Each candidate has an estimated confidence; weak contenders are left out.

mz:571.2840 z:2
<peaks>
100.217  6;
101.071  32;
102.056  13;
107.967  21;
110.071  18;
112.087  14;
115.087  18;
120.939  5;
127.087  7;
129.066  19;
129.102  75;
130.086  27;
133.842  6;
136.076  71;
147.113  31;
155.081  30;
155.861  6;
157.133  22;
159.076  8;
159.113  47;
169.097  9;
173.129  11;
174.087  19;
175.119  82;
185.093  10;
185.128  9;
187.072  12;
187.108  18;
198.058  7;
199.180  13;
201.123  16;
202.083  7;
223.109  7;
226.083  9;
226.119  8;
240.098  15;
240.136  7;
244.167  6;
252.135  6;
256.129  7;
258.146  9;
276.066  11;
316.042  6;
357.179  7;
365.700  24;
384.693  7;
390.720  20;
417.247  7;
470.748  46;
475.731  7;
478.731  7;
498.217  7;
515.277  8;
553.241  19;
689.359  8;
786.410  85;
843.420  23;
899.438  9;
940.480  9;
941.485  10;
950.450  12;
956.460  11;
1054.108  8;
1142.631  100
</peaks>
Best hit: NSPGPGSQIER
Conf.: very strong
Elemental formula: C46H76N16O18
Calculated mass: 1140.5523 Da
Intensity explained: 28%
Measured neutral mass: 1140.553 Da
Peak identities:
imm(Q) 101.071
imm(E) 102.056
imm(R-NH3) 112.087
a2 174.087
y1 175.119
b2 202.083
int. PGP 252.135
y3 417.247
y9++ 470.748
y6 689.359
y7 786.410
y9 940.480
y9 iso1 941.485

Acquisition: Material from Homo sapiens was analysed. Conditions of this sample: strain: HCT116 RAD21-mAID-mClover OsTIR1; material: chromatin-bound protein immunoprecipitate. Proteins were subjected to digestion with trypsin. Instrument of acquisition: Q Exactive. These are deconvoluted peaks, so an ion of higher charge, the precursor included, can appear at its 1+ m/z.